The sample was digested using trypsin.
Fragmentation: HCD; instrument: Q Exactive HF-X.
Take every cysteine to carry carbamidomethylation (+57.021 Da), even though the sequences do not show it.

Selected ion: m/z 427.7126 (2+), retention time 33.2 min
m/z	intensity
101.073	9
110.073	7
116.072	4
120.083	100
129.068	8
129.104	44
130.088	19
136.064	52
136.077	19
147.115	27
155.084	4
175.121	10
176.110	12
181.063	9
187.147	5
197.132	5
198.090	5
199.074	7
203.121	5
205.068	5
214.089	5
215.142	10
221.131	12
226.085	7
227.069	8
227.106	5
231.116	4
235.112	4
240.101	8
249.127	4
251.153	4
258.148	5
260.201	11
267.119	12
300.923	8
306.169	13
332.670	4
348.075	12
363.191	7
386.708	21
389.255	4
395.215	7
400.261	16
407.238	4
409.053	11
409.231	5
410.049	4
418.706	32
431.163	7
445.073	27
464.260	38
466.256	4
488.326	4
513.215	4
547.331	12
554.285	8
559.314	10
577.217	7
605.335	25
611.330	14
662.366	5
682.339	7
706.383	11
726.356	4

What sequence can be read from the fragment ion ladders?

Precursor: m/z 427.7126; charge: 2+; neutral mass: 853.411 Da.

y ions in order from the C-terminus, measured from water plus a proton (19.018):
y1 147.115: +128.097 = K
y2 260.201: +113.086 = L/I
y3 407.238: +147.037 = M(+15.99)
y4 464.260: +57.022 = G
y5 611.330: +147.070 = F
y6 726.356: +115.026 = D
From the end of the y ladder to the whole peptide (MH+): 128.06 = Q

It matches QDFGM[Oxidation]IK, which is 853.400 Da by calculation. Caveat: nothing in these steps tells L from I.

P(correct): 99%
Assigned peaks: y1 (147.115), y2 (260.201), y3 (407.238), y4 (464.260), y5 (611.330), y5^2 (306.169), y6 (726.356), y1-18 (129.104), y1-17 (130.088), y4-64 (400.261), y5-64 (547.331), b2-18 (226.085), b2-17 (227.069), b4-17 (431.163), b5-18 (577.217), a1 (101.073), precursor-18^2 (418.706), Imm-F (120.083)